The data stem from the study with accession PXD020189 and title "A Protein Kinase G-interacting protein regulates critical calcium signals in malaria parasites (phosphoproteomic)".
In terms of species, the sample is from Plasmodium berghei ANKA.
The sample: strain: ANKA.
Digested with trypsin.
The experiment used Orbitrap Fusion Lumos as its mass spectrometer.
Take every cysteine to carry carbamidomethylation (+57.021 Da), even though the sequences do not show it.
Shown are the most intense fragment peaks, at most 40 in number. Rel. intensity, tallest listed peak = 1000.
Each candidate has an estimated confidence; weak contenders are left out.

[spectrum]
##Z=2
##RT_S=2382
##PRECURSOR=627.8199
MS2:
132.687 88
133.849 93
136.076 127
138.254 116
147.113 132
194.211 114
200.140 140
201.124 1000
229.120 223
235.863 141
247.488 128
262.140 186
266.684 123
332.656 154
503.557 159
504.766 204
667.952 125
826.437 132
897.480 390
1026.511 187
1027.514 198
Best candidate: DLEASNHLIDK
Reliability: secure
Competing matches: none found
Mods: none
Calculated mass: 1253.6252 Da
Intensity explained: 64%
Cleavages seen: 5 of 10
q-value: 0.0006
Source protein: Uncharacterized protein (PBANKA_0522100, A0A509AGL8)
Neutral mass: 1253.625 Da
Identified fragments: y1 (147.11), a2 (201.12), b2 (229.12), y2 (262.14), y9-H2O^2 (504.77), y7 (826.44), y8 (897.48), y9 (1026.51), y9 M+1 (1027.51)